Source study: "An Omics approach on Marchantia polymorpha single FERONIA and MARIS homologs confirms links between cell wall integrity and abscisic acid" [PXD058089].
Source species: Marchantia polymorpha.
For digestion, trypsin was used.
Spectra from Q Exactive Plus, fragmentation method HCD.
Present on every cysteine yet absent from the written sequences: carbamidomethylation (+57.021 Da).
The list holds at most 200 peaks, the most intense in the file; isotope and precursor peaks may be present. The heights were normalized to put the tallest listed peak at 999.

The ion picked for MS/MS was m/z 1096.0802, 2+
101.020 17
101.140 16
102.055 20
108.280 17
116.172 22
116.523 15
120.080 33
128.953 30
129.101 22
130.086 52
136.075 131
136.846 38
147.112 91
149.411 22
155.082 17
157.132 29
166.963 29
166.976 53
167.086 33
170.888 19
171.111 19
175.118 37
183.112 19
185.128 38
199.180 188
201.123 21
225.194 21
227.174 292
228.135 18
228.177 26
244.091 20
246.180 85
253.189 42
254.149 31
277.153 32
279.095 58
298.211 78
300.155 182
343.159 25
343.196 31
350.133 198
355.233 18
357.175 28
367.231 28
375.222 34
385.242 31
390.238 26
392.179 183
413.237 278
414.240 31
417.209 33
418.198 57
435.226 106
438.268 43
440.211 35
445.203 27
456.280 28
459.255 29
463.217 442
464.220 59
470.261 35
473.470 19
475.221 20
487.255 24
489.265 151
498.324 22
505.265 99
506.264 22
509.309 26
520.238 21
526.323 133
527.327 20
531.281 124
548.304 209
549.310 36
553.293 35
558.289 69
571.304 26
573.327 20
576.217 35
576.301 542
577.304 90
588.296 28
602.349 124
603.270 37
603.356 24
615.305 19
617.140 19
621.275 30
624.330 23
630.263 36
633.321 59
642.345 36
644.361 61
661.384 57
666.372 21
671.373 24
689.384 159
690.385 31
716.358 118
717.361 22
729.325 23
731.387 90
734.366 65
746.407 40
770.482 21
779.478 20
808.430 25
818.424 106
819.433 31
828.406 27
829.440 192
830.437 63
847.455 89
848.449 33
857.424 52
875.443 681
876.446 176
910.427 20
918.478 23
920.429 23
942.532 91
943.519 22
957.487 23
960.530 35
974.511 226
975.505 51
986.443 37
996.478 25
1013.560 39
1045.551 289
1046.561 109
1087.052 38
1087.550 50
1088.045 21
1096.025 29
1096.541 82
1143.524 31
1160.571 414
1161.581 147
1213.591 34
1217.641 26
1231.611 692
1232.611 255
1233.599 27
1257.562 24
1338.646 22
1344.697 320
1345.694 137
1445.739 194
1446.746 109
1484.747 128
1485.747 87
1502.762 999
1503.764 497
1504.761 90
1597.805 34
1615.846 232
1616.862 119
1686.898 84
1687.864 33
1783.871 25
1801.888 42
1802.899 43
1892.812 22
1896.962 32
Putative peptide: ILYDAIGTLADAVGSELNEVK - 0.99
Mods: none
Calculated mass: 2190.1420 Da
Intensity explained: 76%
Bonds covered: 19 of 20
Neutral mass: 2190.146 Da
Peak assignments:
* 102.055 = E immonium
* 129.101 = y1-H2O
* 130.086 = y1-NH3
* 136.075 = Y immonium
* 147.112 = y1
* 157.132 = internal AI-CO
* 171.111 = internal IG
* 185.128 = internal AI
* 199.180 = a2
* 227.174 = b2
* 228.135 = internal LN
* 228.177 = b2+i
* 244.091 = internal NE
* 246.180 = y2
* 277.153 = internal LY
* 279.095 = internal YD
* 300.155 = internal DAI
* 343.159 = internal NEV
* 343.196 = internal AIGT
* 350.133 = internal YDA
* 357.175 = internal ELN
* 375.222 = y3
* 385.242 = internal IGTL
* 390.238 = b3
* 392.179 = internal LYD
* 463.217 = internal LYDA
* 464.220 = internal LYDA+i
* 487.255 = b4-H2O
* 489.265 = y4
* 505.265 = b4
* 506.264 = b4+i
* 548.304 = a5
* 549.310 = a5+i
* 558.289 = b5-H2O
* 576.301 = b5
* 577.304 = b5+i
* 602.349 = y5
* 603.356 = y5+i
* 671.373 = b6-H2O
* 689.384 = b6
* 690.385 = b6+i
* 731.387 = y6
* 746.407 = b7
* 808.430 = y16(2+)
* 818.424 = y7
* 819.433 = y7+i
* 829.440 = b8-H2O
* 830.437 = b8-H2O+i
* 847.455 = b8
* 875.443 = y8
* 876.446 = y8+i
* 942.532 = b9-H2O
* 957.487 = y9-NH3
* 960.530 = b9
* 974.511 = y9
* 1013.560 = b10-H2O
* 1045.551 = y10
* 1046.561 = y10+i
* 1160.571 = y11
* 1161.581 = y11+i
* 1213.591 = y12-H2O
* 1217.641 = b12
* 1231.611 = y12
* 1232.611 = y12+i
* 1344.697 = y13
* 1345.694 = y13+i
* 1445.739 = y14
* 1446.746 = y14+i
* 1484.747 = y15-H2O
* 1485.747 = y15-H2O+i
* 1502.762 = y15
* 1503.764 = y15+i
* 1504.761 = y15+2i
* 1615.846 = y16
* 1616.862 = y16+i
* 1686.898 = y17